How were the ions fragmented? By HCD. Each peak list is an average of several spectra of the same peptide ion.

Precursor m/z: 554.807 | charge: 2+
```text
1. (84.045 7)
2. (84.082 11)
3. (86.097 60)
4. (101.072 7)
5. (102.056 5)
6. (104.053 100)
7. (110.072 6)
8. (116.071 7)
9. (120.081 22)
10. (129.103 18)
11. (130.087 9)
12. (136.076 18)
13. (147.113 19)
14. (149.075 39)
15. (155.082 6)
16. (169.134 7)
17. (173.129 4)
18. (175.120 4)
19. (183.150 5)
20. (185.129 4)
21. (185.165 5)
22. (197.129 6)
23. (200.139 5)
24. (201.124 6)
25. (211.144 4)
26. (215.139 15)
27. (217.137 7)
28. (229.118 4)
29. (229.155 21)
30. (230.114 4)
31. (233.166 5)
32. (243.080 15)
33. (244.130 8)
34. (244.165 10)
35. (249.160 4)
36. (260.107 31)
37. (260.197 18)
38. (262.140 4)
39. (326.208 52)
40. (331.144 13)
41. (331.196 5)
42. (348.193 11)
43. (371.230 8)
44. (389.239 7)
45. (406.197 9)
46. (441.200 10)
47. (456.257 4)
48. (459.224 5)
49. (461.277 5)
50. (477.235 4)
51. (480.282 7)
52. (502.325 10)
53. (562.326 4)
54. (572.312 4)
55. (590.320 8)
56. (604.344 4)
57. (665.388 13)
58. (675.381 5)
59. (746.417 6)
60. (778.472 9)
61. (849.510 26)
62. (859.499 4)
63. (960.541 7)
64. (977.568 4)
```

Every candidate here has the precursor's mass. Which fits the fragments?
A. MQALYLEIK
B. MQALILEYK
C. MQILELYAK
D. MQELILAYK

A
b and y ions matched: 10 for A, 7 for B, 4 for C and 4 for D.

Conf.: firm
Assigned peaks:
  84.045 Imm-E-H2O
  84.082 Imm-K-NH3
  86.097 Imm-L/I
  101.072 Imm-Q
  102.056 Imm-E
  104.053 Imm-M
  129.103 y1-H2O
  130.087 y1-NH3
  136.076 Imm-Y
  147.113 y1
  185.129 int AL
  243.080 b2-NH3
  260.107 b2
  260.197 y2
  331.144 b3
  348.193 int ALY
  371.230 y3-H2O
  389.239 y3
  406.197 int YLE
  461.277 int ALYL
  480.282 y8-H2O 2+
  502.325 y4
  665.388 y5
  778.472 y6
  849.510 y7
  960.541 y8-NH3
  977.568 y8